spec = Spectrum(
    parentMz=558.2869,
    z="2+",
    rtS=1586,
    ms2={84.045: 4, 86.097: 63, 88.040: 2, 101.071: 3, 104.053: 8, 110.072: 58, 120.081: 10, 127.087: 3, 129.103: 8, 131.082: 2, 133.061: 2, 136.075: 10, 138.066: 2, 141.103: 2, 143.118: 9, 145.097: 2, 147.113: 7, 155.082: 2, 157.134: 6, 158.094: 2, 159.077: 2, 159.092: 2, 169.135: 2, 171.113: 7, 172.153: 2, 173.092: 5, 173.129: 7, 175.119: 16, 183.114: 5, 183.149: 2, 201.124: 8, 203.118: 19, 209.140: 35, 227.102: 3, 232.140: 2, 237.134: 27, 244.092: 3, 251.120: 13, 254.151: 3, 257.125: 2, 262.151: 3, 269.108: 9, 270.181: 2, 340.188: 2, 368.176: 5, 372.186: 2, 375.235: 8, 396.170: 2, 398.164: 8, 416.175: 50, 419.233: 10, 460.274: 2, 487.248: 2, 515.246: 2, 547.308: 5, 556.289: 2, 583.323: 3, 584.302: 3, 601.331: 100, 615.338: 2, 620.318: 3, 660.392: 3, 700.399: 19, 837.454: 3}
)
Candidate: FMHVPELSR [very strong]
Modified residues: none | Molecular formula: C50H78N14O13S | Calculated mass: 1114.5593 Da | Mass error: -0.1 ppm | Share of listed intensity explained: 78% | Cleavages seen: 6 of 8 | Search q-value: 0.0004 | Observed mass: 1114.559 Da
Fragment annotation: 601.331 is y5; 86.097 is imm L/I; 110.072 is imm H; 416.175 is b3; 209.140 is internal HV-CO; 237.134 is internal HV; 700.399 is y6; 175.119 is y1; 251.120 is a2; 419.233 is y7++; 120.081 is imm F; 269.108 is internal MH; 375.235 is y3; 201.124 is internal LS; 104.053 is imm M; 398.164 is b3-H2O; 173.129 is internal LS-CO; 183.114 is internal LS-H2O; 368.176 is internal MHV; 84.045 is imm E-H2O; 837.454 is y7; 584.302 is y5-NH3; 583.323 is y5-H2O; 227.102 is internal PE; 262.151 is y2; 515.246 is b4; 158.094 is y1-NH3; 487.248 is y4-NH3; 340.188 is internal PEL

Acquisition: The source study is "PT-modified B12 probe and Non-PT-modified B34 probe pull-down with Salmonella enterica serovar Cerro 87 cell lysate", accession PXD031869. Sample origin: Salmonella enterica subsp. enterica serovar Cerro. The sample: strain: Cerro 87; material: cell lysate pull-down; medium: LB; treatment: PT-modified DNA probe B12 pull-down. Enzyme: trypsin. Tandem mass spectra were obtained on Q Exactive.